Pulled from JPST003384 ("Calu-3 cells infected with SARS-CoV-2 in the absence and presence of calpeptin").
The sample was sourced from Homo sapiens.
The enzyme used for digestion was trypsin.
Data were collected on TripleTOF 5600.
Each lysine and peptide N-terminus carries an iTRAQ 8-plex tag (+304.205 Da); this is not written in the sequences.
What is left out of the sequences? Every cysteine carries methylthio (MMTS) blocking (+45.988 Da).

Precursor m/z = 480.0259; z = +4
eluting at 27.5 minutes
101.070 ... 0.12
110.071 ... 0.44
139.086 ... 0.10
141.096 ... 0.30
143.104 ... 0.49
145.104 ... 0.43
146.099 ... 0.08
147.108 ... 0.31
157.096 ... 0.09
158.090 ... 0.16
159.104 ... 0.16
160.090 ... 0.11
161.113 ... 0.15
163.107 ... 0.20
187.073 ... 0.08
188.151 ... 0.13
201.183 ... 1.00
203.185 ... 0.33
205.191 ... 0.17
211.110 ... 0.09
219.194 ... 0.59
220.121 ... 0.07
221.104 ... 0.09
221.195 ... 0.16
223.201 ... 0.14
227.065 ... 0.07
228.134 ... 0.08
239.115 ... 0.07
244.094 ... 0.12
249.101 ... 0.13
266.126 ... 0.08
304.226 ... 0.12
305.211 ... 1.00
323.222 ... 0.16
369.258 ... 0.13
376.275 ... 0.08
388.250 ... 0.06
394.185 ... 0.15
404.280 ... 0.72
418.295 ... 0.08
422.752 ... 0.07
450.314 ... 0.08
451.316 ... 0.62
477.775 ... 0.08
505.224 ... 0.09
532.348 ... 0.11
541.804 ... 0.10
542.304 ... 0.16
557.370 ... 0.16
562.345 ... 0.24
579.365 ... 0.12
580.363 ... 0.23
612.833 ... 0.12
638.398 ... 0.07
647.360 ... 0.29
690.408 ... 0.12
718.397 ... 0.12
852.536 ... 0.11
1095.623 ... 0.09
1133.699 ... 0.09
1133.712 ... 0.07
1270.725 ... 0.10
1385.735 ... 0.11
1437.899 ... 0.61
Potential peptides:
* VQDAVQQHQQK (confident, 99%)
Formula: C68[13C]14H137N25[15N]2O25; Intensity explained: 32%; Backbone bonds with an ion: 6 of 10; Species: Homo sapiens; Observed mass: 1916.074 Da; Stretches of unproven order: V5-Q7, H8-Q10
Identified fragments: 101.070 -> imm Q; 110.071 -> imm H; 305.211 -> whole tag; 404.280 -> b1; 422.752 -> y4++; 451.316 -> y1; 532.348 -> b2; 542.304 -> y6-NH3++; 562.345 -> y2-NH3; 647.360 -> b3; 690.408 -> y3-NH3; 718.397 -> b4; 1270.725 -> y8; 1385.735 -> y9